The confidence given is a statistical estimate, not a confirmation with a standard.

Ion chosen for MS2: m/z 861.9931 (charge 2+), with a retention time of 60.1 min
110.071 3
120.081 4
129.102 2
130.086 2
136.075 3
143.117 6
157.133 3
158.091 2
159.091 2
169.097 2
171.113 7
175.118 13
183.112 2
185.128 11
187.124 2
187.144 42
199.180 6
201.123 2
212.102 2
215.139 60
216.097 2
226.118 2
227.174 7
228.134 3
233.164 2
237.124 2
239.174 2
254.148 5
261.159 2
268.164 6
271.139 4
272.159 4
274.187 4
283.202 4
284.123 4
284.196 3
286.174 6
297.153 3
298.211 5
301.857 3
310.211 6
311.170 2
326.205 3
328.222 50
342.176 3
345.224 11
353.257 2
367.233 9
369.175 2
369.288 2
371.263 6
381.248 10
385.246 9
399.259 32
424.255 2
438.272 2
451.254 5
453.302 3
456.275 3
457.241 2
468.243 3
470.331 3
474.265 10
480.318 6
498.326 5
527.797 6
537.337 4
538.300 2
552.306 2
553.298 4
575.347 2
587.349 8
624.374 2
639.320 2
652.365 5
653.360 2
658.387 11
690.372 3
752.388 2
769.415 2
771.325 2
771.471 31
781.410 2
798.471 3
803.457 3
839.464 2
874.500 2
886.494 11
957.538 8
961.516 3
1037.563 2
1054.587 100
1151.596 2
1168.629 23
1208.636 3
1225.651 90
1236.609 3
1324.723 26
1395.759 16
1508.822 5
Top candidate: TLLAVGNPADLAIEAVR
Chance of being right: 99%
Modifications: none
Precursor mass error: +2.4 ppm
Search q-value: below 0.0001
Precursor neutral mass: 1721.972 Da
Assignments:
143.117	internal-AV-CO
157.133	internal-LA-CO
158.091	y1-NH3
169.097	internal-PA
171.113	internal-AV
175.118	y1
185.128	internal-LA
187.144	a2
199.180	internal-LL-CO
212.102	internal-NP
215.139	b2
227.174	internal-LL
228.134	internal-AVG
271.139	internal-VGN
274.187	y2
284.123	internal-PAD
284.196	internal-LAV
298.211	internal-LLA
310.211	b3-H2O
328.222	b3
342.176	internal-AVGN
345.224	y3
371.263	a4
381.248	b4-H2O
399.259	b4
457.241	y4-NH3
468.243	internal-PADLA
470.331	a5
474.265	y4
480.318	b5-H2O
498.326	b5
527.797	y10++
537.337	b6-H2O
587.349	y5
652.365	b7-NH3
658.387	y6
771.471	y7
886.494	y8
957.538	y9
1037.563	y10-NH3
1054.587	y10
1151.596	y11-NH3
1168.629	y11
1225.651	y12
1324.723	y13
1395.759	y14

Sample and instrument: Proteolysis was carried out with trypsin. Note that the data were acquired on Q Exactive with HCD fragmentation.